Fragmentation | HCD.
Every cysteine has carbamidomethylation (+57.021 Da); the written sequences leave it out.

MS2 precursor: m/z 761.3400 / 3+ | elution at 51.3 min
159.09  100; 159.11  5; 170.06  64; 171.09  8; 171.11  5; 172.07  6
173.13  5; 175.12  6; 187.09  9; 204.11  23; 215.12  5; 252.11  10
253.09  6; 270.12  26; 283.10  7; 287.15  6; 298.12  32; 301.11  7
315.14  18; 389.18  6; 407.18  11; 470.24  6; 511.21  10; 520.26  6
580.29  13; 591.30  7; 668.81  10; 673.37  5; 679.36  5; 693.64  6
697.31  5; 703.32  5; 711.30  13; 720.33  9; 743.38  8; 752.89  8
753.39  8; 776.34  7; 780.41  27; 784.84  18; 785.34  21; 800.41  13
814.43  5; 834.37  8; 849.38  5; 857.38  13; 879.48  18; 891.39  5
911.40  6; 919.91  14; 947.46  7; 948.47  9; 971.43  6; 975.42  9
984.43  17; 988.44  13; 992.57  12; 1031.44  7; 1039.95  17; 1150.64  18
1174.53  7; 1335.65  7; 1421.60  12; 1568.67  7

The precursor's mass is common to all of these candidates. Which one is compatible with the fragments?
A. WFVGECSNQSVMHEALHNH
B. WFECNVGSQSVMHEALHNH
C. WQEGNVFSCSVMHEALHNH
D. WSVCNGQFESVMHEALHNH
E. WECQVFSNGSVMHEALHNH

Candidate C.

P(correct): 90%
Assignments: {"159.09": "imm(W)", "172.07": "int. GN", "252.11": "y2-H2O", "253.09": "y2-NH3", "270.12": "y2", "283.10": "int. EGN-H2O", "287.15": "a2", "298.12": "b2-NH3", "301.11": "int. EGN", "315.14": "b2", "407.18": "y3", "520.26": "y4", "591.30": "y5", "703.32": "y6-NH3", "711.30": "y12++", "720.33": "y6", "776.34": "y13-NH3++", "784.84": "y13++", "785.34": "y13++ iso1", "834.37": "y14++", "891.39": "y15++", "911.40": "y16-NH3++", "919.91": "y16++", "971.43": "y8-NH3", "975.42": "y17-H2O++", "984.43": "y17++", "988.44": "y8", "1039.95": "y18-NH3++", "1174.53": "y10", "1421.60": "y12", "1568.67": "y13"}